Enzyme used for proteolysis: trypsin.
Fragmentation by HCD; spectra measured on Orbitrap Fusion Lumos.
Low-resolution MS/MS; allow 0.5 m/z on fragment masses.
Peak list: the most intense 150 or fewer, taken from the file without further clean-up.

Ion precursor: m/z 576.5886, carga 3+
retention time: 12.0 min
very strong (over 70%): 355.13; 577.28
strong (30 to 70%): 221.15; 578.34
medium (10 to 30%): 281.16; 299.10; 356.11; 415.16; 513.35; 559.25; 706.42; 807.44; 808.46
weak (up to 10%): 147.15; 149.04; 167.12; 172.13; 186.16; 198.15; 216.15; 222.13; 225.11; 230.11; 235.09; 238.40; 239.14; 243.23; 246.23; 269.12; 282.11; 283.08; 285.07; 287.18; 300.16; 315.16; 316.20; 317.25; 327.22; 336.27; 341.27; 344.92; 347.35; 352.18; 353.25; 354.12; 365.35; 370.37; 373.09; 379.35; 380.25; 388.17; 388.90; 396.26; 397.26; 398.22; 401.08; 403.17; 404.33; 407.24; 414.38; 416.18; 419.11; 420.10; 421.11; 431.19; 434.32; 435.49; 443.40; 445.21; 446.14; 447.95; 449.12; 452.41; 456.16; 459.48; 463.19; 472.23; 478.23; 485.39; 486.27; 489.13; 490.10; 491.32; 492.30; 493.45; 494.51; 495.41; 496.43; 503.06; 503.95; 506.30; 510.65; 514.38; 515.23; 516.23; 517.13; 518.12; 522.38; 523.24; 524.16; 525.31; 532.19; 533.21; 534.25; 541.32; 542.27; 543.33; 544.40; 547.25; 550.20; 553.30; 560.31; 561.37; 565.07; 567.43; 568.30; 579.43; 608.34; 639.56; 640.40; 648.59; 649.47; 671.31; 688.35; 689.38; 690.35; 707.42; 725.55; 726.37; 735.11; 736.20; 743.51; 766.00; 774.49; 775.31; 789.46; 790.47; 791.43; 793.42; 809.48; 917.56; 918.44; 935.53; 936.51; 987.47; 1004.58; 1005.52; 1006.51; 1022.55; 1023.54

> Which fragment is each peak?
mz,ion
147.15,y1
225.11,b3-H2O
243.23,b3
246.23,y2
347.35,y3
415.16,b5
416.18,b5 isotope
434.32,y4
491.32,y5
492.30,y5 isotope
559.25,b7
706.42,y7
707.42,y7 isotope
789.46,y8-H2O
807.44,y8
808.46,y8 isotope

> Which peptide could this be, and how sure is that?
GANGDGSM[Oxidation]SQTQSGSTVK
Confidence: almost certain
Other candidates: nothing close

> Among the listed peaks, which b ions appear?
b3, b5 and b7.

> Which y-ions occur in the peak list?
y1, y2, y3, y4, y5, y7 and y8.

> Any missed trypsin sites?
There are none.

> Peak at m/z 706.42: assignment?
m/z 706.42 is y7: the last 7 residues (QSGSTVK), charge 1+.